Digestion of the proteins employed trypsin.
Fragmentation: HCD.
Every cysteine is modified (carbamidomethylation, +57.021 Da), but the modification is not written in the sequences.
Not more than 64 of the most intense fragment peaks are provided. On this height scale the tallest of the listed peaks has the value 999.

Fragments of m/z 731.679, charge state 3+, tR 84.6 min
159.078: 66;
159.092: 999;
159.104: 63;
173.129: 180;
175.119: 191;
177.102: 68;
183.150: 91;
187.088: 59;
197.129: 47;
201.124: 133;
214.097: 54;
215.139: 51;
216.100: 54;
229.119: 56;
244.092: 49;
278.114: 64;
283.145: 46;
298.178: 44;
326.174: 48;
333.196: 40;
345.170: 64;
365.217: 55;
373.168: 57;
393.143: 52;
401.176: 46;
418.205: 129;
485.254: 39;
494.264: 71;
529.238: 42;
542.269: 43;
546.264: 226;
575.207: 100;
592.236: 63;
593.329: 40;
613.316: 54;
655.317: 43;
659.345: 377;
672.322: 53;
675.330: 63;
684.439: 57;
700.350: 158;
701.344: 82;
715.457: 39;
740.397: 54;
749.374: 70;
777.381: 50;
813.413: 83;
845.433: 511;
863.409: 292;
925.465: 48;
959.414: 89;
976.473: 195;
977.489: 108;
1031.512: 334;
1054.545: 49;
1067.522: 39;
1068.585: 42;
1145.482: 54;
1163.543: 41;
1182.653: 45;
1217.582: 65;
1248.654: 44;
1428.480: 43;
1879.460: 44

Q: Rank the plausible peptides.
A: QAYNDVGDLWWWLQNER
Match probability: 0.99
Next best: none

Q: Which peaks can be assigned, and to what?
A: 159.09 imm(W); 845.43 y6; 659.35 y5; 1031.51 y7; 546.26 y4; 175.12 y1; 201.12 DL-CO internal; 418.21 y3; 575.21 b5-NH3; 959.41 b9-NH3; 1217.58 y8; 345.17 WW-CO internal; 278.11 YN internal; 592.24 b5; 373.17 WW internal; 229.12 DL internal; 216.10 NE-CO internal; 1145.48 b10-NH3; 393.14 YND internal; 244.09 NE internal; 401.18 y3-NH3; 542.27 WLQN internal; 529.24 y4-NH3

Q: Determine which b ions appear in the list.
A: b5.

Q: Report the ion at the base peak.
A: m/z: 159.092 | Ion: imm(W) | Description: the immonium ion of tryptophan